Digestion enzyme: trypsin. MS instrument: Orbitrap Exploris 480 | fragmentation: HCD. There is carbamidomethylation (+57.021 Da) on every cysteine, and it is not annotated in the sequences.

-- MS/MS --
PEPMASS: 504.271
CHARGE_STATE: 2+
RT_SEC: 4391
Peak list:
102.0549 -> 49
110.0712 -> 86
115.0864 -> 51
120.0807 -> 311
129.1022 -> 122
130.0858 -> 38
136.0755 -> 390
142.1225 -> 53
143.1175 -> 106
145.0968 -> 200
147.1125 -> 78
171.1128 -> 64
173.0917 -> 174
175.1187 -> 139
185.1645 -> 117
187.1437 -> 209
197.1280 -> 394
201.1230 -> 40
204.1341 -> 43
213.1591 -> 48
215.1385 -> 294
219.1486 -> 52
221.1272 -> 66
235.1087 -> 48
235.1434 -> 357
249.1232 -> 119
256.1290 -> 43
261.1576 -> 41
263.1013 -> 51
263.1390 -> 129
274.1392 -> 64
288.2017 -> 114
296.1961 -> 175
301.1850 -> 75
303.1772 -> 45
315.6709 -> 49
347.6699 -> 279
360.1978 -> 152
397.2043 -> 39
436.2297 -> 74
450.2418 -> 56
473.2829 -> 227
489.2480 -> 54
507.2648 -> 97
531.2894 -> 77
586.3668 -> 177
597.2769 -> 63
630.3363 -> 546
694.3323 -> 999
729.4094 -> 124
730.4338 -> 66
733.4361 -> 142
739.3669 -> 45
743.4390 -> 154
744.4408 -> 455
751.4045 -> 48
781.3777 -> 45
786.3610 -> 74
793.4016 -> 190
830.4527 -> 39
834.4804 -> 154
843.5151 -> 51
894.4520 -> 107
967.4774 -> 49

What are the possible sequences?
LTVPM[Oxidation]FQR
Confidence: confident, 99%

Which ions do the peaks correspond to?
120.0807 → imm F
175.1187 → y1
187.1437 → a2
197.1280 → b2-18
215.1385 → b2
296.1961 → b3-18
303.1772 → y2
315.6709 → y5-64^2
347.6699 → y5^2
397.2043 → y6^2
450.2418 → y3
597.2769 → y4
630.3363 → y5-64
694.3323 → y5
793.4016 → y6
830.4527 → y7-64
894.4520 → y7

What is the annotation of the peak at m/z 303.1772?
m/z 303.1772 corresponds to y2, i.e. the last 2 residues (QR), charge 1+.